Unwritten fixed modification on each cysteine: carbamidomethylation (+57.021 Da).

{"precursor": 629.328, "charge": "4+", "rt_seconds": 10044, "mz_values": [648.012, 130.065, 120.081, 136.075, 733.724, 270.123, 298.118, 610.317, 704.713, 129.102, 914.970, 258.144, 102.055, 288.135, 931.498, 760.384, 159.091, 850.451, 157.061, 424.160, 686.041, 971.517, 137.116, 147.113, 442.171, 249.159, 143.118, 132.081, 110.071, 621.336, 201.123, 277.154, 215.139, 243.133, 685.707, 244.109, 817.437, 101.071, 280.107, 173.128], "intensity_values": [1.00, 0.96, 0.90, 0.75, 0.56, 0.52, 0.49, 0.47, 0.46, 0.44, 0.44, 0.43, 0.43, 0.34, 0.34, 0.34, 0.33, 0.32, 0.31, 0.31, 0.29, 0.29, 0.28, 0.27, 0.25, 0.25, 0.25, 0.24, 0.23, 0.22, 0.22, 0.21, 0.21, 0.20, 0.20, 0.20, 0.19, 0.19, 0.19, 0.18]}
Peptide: EWSGLLEELARN(deam)GQIDKEAVQK - moderate, 80%; EWSGLLEELARNGQ(deam)IDKEAVQK - very weak, 5%
Protein match: ATP-dependent 6-phosphofructokinase, platelet type (PFKP, Q01813)
Protein's organism: Homo sapiens
Ion assignments, taking the likeliest candidate:
| m/z | ion |
|---|---|
| 101.071 | imm(Q) |
| 102.055 | a1 |
| 129.102 | y1-H2O |
| 147.113 | y1 |
| 159.091 | imm(W) |
| 215.139 | int(LE-CO) |
| 243.133 | int(LE) |
| 258.144 | y2-NH3 |
| 288.135 | a2 |
| 298.118 | b2-H2O |
| 442.171 | b4-H2O |
| 610.317 | y16^3 |
| 648.012 | y17^3 |
| 685.707 | y18^3 |
| 686.041 | y18^3 isotope |
| 704.713 | y19^3 |
| 733.724 | y20^3 |
| 817.437 | y7 |
| 850.451 | y15^2 |
| 914.970 | y16^2 |
| 971.517 | y17^2 |

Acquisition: The analysed material came from Homo sapiens. The sample: material: prostate tissue (FFPE radical prostatectomy); extract: whole cell protein extract, SAX fractionated; method: Super-SILAC spike-in reference, Q Exactive. Proteolysis: trypsin. Fragmentation was done with HCD.